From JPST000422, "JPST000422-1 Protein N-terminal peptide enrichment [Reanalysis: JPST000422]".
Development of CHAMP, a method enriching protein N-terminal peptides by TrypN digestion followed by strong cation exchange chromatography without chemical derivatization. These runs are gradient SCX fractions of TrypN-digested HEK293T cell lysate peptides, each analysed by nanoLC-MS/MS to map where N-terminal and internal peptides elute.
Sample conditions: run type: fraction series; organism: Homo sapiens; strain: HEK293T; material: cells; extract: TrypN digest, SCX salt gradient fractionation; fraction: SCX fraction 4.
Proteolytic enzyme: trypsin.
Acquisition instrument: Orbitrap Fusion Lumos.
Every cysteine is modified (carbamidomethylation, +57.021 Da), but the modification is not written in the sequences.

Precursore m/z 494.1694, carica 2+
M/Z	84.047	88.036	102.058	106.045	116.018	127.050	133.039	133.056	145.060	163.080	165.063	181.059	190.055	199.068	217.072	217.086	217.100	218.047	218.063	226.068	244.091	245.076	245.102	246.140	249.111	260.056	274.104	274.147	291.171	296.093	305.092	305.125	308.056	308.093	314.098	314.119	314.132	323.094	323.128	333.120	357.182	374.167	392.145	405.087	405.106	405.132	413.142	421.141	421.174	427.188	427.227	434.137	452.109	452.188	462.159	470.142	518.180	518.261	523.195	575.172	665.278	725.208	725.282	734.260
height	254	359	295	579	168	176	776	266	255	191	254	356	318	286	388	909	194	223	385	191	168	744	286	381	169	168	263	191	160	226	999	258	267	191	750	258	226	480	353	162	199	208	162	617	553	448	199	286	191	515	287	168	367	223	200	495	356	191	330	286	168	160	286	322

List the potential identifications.
DECLM[Oxidation]CGS, near certain

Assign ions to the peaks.
323.094: y3 | 470.142: y4 | 245.076: b2 | 405.106: b3 | 518.180: b4 | 145.060: y2-H2O | 305.092: y3-H2O | 452.109: y4-H2O | 88.036: a1 | 217.086: a2 | 462.159: p-CH4SO 2+ | 84.047: imm. E-H2O | 102.058: imm. E | 133.039: imm. C(cam)